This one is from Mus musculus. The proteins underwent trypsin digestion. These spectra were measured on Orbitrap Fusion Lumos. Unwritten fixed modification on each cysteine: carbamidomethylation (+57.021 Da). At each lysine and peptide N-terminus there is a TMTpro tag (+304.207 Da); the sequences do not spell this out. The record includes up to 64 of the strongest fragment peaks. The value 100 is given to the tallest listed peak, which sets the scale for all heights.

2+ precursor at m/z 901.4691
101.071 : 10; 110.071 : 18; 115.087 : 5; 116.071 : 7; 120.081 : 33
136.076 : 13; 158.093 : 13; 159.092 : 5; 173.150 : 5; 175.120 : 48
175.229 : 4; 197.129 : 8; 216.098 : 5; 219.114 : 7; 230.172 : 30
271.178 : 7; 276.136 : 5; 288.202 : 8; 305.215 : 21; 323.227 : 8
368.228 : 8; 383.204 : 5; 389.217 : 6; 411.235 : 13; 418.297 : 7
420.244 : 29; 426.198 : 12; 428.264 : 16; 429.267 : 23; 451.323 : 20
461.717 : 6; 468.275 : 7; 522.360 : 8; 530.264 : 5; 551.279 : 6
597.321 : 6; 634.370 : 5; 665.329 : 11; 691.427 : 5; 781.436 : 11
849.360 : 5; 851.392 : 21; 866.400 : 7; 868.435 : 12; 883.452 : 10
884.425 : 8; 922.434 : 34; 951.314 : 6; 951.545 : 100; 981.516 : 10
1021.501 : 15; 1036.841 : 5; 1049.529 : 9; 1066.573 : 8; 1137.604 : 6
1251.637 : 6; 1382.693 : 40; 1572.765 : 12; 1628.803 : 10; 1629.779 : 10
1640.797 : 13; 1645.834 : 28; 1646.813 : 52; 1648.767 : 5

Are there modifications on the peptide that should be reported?
Nope.

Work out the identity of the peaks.
101.071,imm(Q)
120.081,imm(F)
158.093,y_1-NH3
175.120,y_1
219.114,internal-FA
271.178,y_2-NH3
276.136,internal-FQ
288.202,y_2
305.215,tag ion
389.217,internal-FQL
420.244,b_1
551.279,b_2
634.370,y_5
665.329,b_3
781.436,y_6
851.392,b_5
922.434,b_6
951.545,y_8
1021.501,b_7
1066.573,y_9
1137.604,y_10
1251.637,y_11
1382.693,y_12

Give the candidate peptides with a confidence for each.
{"DMNADAVFAFQLR": "almost certain, 99%"}

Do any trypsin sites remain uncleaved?
No site was missed.

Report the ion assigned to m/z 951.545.
The peak at m/z 951.545 is y_8: the last 8 residues (AVFAFQLR), charge 1+.

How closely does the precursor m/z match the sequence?
That is an error of +4.6 ppm, since the calculated m/z is 901.4649.